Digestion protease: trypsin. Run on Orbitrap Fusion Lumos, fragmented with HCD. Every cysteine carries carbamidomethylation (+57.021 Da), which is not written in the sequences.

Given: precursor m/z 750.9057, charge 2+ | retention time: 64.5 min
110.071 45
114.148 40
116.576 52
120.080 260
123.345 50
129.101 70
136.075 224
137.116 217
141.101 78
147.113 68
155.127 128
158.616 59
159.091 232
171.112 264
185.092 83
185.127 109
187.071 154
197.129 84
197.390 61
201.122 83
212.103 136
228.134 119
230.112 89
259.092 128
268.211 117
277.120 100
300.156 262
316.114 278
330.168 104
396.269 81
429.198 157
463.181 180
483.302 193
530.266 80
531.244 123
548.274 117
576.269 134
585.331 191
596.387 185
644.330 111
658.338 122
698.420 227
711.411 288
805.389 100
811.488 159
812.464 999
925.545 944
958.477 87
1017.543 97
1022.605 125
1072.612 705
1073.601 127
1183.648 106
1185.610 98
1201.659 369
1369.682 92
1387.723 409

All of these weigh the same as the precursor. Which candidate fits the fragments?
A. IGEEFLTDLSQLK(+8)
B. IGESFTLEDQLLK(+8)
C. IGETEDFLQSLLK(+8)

Choice A (IGEEFLTDLSQLK(+8)). b and y ions that find a matching peak: 15 for A, 6 for B and 7 for C.

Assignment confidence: very high, 99%
What each peak is: {"120.080": "F immonium", "137.116": "y1-H2O", "155.127": "y1", "171.112": "b2", "187.071": "internal GE", "201.122": "internal LS", "259.092": "internal EE", "268.211": "y2", "277.120": "internal EF", "300.156": "b3", "316.114": "internal GEE", "330.168": "internal LTD", "396.269": "y3", "429.198": "b4", "463.181": "internal GEEF", "483.302": "y4", "548.274": "a5", "576.269": "b5", "596.387": "y5", "711.411": "y6", "812.464": "y7", "925.545": "y8", "1072.612": "y9", "1183.648": "y10-H2O", "1201.659": "y10", "1387.723": "y12"}